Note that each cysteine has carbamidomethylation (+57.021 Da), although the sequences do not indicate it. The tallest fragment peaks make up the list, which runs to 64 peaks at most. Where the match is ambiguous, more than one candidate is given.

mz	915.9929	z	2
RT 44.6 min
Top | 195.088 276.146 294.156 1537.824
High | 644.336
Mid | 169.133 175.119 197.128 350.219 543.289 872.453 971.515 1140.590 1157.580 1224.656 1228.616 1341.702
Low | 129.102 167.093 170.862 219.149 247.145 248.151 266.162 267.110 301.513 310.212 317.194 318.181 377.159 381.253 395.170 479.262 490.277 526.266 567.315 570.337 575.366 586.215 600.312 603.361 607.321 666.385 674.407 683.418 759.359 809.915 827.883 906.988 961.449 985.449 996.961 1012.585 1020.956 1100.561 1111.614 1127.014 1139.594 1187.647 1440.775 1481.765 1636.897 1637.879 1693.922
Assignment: HGVPVLAGEVIDTPEAAR (99%)
Modified residues: none | Theoretical neutral mass: 1829.9636 Da | Backbone bonds with an ion: 15 of 17 | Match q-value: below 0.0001 | From protein: Succinate--CoA ligase [ADP-forming] subunit beta (sucC, A0ABY6IA98) | Protein's organism: Streptomyces peucetius | Measured neutral mass: 1829.971 Da | Residues the ladder does not order: P14-E15
Identified fragments: a2 at 167.093, int VP-28 at 169.133, y1 at 175.119, b2 at 195.088, int VP at 197.128, a3 at 266.162, b3-18 at 276.146, b3 at 294.156, int PVL at 310.212, y3 at 317.194, int PVLA at 381.253, b5 at 490.277, y5-17 at 526.266, y5 at 543.289, int PVLAGE at 567.315, a6 at 575.366, b6 at 603.361, y6 at 644.336, y7 at 759.359, y8 at 872.453, prec-18^2 at 906.988, y9 at 971.515, y10 at 1100.561, y11 at 1157.580, b12 at 1187.647, y12 at 1228.616, y13 at 1341.702, y14 at 1440.775, y15 at 1537.824, y16 at 1636.897, y17 at 1693.922

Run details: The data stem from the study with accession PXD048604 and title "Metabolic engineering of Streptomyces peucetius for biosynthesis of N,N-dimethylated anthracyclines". The sample was sourced from Streptomyces peucetius subsp. caesius. Proteins were proteolysed with trypsin. Measured on Q Exactive HF (HCD).